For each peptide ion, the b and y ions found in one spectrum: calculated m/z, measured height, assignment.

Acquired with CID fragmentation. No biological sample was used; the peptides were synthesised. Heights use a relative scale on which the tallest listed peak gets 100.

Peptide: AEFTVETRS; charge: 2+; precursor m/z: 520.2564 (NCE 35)
(201.087,16%) b2 / (262.151,6%) y2 / (348.155,9%) b3 / (363.199,10%) y3 / (420.217,24%) y7^2
(449.203,12%) b4 / (467.735,100%) b8^2 / (484.738,5%) y8^2 / (492.241,47%) y4 / (548.271,19%) b5
(591.310,16%) y5 / (677.314,5%) b6 / (692.357,17%) y6 / (778.362,3%) b7 / (839.426,28%) y7
(934.463,6%) b8

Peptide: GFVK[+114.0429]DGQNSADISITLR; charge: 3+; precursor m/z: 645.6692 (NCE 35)
(205.097,6%) b2 / (273.655,1%) b4^2 / (288.203,7%) y2 / (295.187,1%) y5^2 / (304.166,13%) b3
(351.729,4%) y6^2 / (389.251,27%) y3 / (409.243,1%) y7^2 / (444.761,1%) y8^2 / (480.730,3%) b8^2
(488.277,2%) y9^2 / (502.335,38%) y4 / (524.246,8%) b9^2 / (545.299,11%) y10^2 / (546.303,19%) b4
(559.765,24%) b10^2 / (589.367,100%) y5 / (609.328,9%) y11^2 / (617.278,53%) b11^2 / (637.839,3%) y12^2
(661.330,11%) b5 / (673.820,37%) b12^2 / (695.352,16%) y13^2 / (702.451,27%) y6 / (717.336,14%) b13^2
(718.352,17%) b6 / (773.878,8%) b14^2 / (816.421,59%) y14^2 / (817.478,67%) y7 / (824.402,6%) b15^2
(846.410,10%) b7 / (865.955,37%) y15^2 / (880.944,3%) b16^2 / (888.515,17%) y8 / (960.453,3%) b8
(975.547,3%) y9 / (1047.485,1%) b9 / (1089.590,1%) y10 / (1118.522,2%) b10 / (1233.549,4%) b11

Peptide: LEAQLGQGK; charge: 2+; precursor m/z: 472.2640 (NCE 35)
(204.134,5%) y2 / (243.134,40%) b2 / (314.171,8%) b3 / (332.193,3%) y3 / (351.201,4%) y7^2
(389.214,29%) y4 / (415.722,2%) y8^2 / (442.230,8%) b4 / (502.298,20%) y5 / (555.314,12%) b5
(612.335,3%) b6 / (630.357,14%) y6 / (701.394,100%) y7 / (740.394,5%) b7 / (797.415,1%) b8
(830.437,7%) y8

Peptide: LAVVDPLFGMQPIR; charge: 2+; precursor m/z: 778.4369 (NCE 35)
(284.197,10%) b3 / (383.265,6%) b4 / (385.256,22%) y3 / (498.292,20%) b5 / (513.314,13%) y4
(529.794,13%) y9^2 / (587.308,6%) y10^2 / (595.345,1%) b6 / (636.842,3%) y11^2 / (644.355,6%) y5
(686.376,16%) y12^2 / (701.376,35%) y6 / (708.429,9%) b7 / (721.895,2%) y13^2 / (848.445,19%) y7
(855.497,19%) b8 / (912.519,4%) b9 / (961.529,4%) y8 / (1043.559,11%) b10 / (1058.582,100%) y9
(1171.618,22%) b11 / (1173.609,53%) y10 / (1272.677,18%) y11 / (1371.745,2%) y12 / (1381.755,6%) b13

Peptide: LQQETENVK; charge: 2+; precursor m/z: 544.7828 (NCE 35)
(242.150,32%) b2 / (246.181,4%) y2 / (360.224,6%) y3 / (370.208,7%) b3 / (424.211,3%) y7^2
(488.241,9%) y8^2 / (489.267,6%) y4 / (499.251,6%) b4 / (590.314,13%) y5 / (600.299,2%) b5
(719.357,21%) y6 / (729.341,3%) b6 / (843.384,3%) b7 / (847.416,100%) y7 / (942.453,8%) b8

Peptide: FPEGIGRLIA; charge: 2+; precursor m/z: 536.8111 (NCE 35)
(203.139,3%) y2 / (245.128,25%) b2 / (265.176,2%) y5^2 / (321.719,5%) y6^2 / (374.171,21%) b3
(379.203,2%) b7^2 / (414.751,8%) y8^2 / (431.193,3%) b4 / (435.745,31%) b8^2 / (463.277,87%) y9^2
(472.324,8%) y4 / (492.287,100%) b9^2 / (529.346,28%) y5 / (544.277,3%) b5 / (642.430,18%) y6
(699.451,33%) y7 / (757.399,15%) b7 / (828.494,36%) y8 / (870.483,11%) b8 / (925.547,11%) y9

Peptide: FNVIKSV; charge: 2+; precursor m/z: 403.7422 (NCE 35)
(118.086,2%) y1 / (205.118,11%) y2 / (262.119,86%) b2 / (273.186,3%) y5^2 / (330.208,2%) y6^2
(333.213,27%) y3 / (345.203,9%) b6^2 / (361.187,44%) b3 / (446.297,76%) y4 / (474.271,11%) b4
(545.366,100%) y5 / (602.366,4%) b5 / (659.409,10%) y6 / (689.398,7%) b6

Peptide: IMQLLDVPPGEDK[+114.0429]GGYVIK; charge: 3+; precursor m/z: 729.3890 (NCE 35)
(245.132,3%) b2 / (260.197,2%) y2 / (373.190,11%) b3 / (439.758,2%) y7^2 / (486.274,8%) b4
(497.272,5%) y8^2 / (522.329,2%) y4 / (561.793,1%) y9^2 / (579.350,1%) y5 / (590.304,1%) y10^2
(599.359,15%) b5 / (636.372,14%) y6 / (638.830,10%) y11^2 / (687.357,100%) y12^2 / (714.385,9%) b6
(736.891,8%) y13^2 / (775.898,2%) b13^2 / (794.404,53%) y14^2 / (804.409,2%) b14^2 / (813.454,23%) b7
(832.919,1%) b15^2 / (850.946,49%) y15^2 / (878.509,2%) y7 / (907.488,37%) y16^2 / (910.507,4%) b8
(914.451,3%) b16^2 / (963.985,7%) b17^2 / (971.518,17%) y17^2 / (993.536,2%) y8 / (1007.559,3%) b9
(1020.527,3%) b18^2 / (1037.038,4%) y18^2 / (1276.653,2%) y11 / (1373.706,3%) y12

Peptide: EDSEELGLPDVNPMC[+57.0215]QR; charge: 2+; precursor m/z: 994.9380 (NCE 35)
(332.109,2%) b3 / (463.208,1%) y3 / (691.301,16%) y5 / (700.345,1%) y12^2 / (703.278,3%) b6
(760.300,4%) b7 / (805.344,17%) y6 / (872.903,1%) y15^2 / (873.384,34%) b8 / (904.413,4%) y7
(930.417,3%) y16^2 / (1019.440,1%) y8 / (1116.492,100%) y9 / (1184.532,7%) b11 / (1229.577,7%) y10
(1286.598,16%) y11 / (1298.575,7%) b12 / (1399.682,4%) y12

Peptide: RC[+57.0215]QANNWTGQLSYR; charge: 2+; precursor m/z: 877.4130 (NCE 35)
(505.756,100%) y8^2 / (630.278,40%) b5 / (744.321,60%) b6 / (824.426,60%) y7 / (930.400,40%) b7
(1216.528,40%) b10 / (1329.612,20%) b11 / (1597.718,20%) y13

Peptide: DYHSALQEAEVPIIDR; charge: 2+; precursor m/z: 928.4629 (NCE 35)
(290.146,2%) y2 / (403.230,4%) y3 / (416.156,7%) b3 / (503.188,5%) b4 / (516.314,2%) y4
(574.226,12%) b5 / (613.367,100%) y5 / (641.854,1%) y11^2 / (677.372,1%) y12^2 / (687.310,22%) b6
(712.435,36%) y6 / (789.418,47%) y14^2 / (815.368,25%) b7 / (841.478,21%) y7 / (870.949,24%) y15^2
(912.515,30%) y8 / (944.411,17%) b8 / (1015.448,16%) b9 / (1041.557,34%) y9 / (1144.491,33%) b10
(1169.616,40%) y10 / (1243.559,84%) b11 / (1282.700,32%) y11 / (1353.737,19%) y12 / (1440.769,26%) y13
(1453.696,4%) b13 / (1566.780,6%) b14 / (1681.807,7%) b15

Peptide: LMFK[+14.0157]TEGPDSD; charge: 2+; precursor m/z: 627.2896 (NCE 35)
(221.077,11%) y2 / (245.132,18%) b2 / (318.183,1%) b5^2 / (392.200,4%) b3 / (433.157,26%) y4
(459.741,2%) b8^2 / (490.178,53%) y5 / (505.227,18%) y9^2 / (517.255,22%) b9^2 / (534.311,11%) b4
(560.771,100%) b10^2 / (570.747,11%) y10^2 / (619.221,14%) y6 / (635.359,11%) b5 / (720.268,19%) y7
(764.401,73%) b6 / (821.423,44%) b7 / (862.379,19%) y8 / (918.475,3%) b8 / (1009.447,94%) y9
(1033.502,42%) b9 / (1120.534,1%) b10 / (1140.488,3%) y10

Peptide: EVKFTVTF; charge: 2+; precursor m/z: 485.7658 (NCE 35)
(166.086,66%) y1 / (229.118,3%) b2 / (267.134,100%) y2 / (357.213,2%) b3 / (366.202,7%) y3
(371.710,2%) y6^2 / (403.226,9%) b7^2 / (467.250,53%) y4 / (504.282,1%) b4 / (605.329,2%) b5
(614.318,5%) y5 / (704.398,18%) b6 / (742.413,11%) y6 / (805.445,25%) b7

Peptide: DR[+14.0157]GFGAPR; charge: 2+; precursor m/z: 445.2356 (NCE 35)
(175.119,2%) y1 / (272.172,2%) y2 / (286.151,1%) b2 / (387.722,100%) y7^2 / (400.230,2%) y4
(547.299,2%) y5 / (604.320,10%) y6 / (618.299,11%) b6 / (715.352,2%) b7